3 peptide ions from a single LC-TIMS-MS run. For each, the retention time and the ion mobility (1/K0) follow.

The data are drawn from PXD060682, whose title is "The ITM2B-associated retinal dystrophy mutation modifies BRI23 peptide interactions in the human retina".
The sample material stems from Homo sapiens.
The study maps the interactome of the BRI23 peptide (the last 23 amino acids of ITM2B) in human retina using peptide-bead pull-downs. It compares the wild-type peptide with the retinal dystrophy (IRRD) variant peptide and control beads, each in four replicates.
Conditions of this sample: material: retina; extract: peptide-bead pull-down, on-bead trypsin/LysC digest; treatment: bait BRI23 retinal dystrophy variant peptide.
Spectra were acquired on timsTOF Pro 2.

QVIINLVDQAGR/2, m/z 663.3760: 31.6 min, 1/K0 0.975
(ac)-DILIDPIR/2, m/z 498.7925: 29.1 min, 1/K0 0.839
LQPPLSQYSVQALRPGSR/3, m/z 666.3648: 30.3 min, 1/K0 0.937